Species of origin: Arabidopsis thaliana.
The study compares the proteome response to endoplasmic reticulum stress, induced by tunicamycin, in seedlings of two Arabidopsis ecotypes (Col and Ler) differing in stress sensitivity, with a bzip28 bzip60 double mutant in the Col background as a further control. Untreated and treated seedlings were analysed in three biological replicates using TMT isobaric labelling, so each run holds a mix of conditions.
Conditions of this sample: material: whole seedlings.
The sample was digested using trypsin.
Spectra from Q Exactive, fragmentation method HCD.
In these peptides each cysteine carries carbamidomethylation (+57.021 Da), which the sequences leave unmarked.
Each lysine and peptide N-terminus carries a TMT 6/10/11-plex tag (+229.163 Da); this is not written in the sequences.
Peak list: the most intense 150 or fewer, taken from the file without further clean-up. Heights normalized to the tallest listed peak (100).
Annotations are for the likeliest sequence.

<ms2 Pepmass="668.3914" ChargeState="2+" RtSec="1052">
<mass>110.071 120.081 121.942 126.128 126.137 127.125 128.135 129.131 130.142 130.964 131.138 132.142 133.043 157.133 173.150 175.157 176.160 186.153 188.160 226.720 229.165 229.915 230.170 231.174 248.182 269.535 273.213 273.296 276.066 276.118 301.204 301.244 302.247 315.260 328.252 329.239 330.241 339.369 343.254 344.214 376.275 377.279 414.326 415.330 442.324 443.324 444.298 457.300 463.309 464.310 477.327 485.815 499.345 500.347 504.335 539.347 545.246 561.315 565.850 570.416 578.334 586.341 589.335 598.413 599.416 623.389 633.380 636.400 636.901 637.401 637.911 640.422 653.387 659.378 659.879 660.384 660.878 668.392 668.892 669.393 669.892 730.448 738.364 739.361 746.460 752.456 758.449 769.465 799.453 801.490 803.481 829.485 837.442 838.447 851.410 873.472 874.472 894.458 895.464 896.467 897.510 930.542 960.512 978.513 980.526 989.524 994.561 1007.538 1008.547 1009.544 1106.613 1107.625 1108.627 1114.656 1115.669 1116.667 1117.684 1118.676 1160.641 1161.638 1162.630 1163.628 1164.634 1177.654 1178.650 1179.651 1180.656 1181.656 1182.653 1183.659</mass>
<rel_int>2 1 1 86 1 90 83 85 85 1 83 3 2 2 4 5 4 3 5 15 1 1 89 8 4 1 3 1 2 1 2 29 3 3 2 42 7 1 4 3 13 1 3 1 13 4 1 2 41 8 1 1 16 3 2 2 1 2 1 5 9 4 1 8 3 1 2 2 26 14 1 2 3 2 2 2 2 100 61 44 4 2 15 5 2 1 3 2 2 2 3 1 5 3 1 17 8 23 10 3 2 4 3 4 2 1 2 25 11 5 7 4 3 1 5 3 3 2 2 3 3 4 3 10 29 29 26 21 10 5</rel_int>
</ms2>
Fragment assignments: [(376.275, "y1"), (463.309, "y2"), (578.334, "y3"), (738.364, "y4"), (837.442, "y5"), (894.458, "y6"), (1007.538, "y7"), (329.239, "b1"), (442.324, "b2"), (499.345, "b3"), (598.413, "b4"), (758.449, "b5"), (873.472, "b6"), (960.512, "b7"), (561.315, "y3-NH3"), (989.524, "y7-H2O"), (301.244, "a1"), (414.326, "a2"), (570.416, "a4"), (730.448, "a5"), (659.378, "parent-H2O++"), (668.392, "parent++"), (276.066, "int. CD"), (133.043, "imm C(cam)"), (230.170, "tag ion"), (126.128, "reporter"), (127.125, "reporter"), (128.135, "reporter"), (129.131, "reporter"), (130.142, "reporter"), (131.138, "reporter"), (132.142, "reporter M+1"), (231.174, "tag ion M+1"), (302.247, "a1 M+1"), (330.241, "b1 M+1"), (377.279, "y1 M+1"), (415.330, "a2 M+1"), (443.324, "b2 M+1"), (464.310, "y2 M+1"), (500.347, "b3 M+1"), (599.416, "b4 M+1"), (659.879, "parent-H2O++ M+1"), (660.384, "parent-H2O++ M+2"), (660.878, "parent-H2O++ M+3"), (668.892, "parent++ M+1"), (669.393, "parent++ M+2"), (669.892, "parent++ M+3"), (739.361, "y4 M+1"), (838.447, "y5 M+1"), (874.472, "b6 M+1"), (895.464, "y6 M+1"), (896.467, "y6 M+2"), (1008.547, "y7 M+1"), (1009.544, "y7 M+2")]
Proposed peptide: VIGVCDSK
Conf.: 0.90
Chemical formula: C52[13C]8H104N12[15N]2O17S
Precursor mass error: +3.7 ppm
Share of listed intensity explained: 78%
Bonds covered: 7 of 7
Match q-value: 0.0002
Observed mass: 1334.768 Da
Order not fixed by the main ion series: none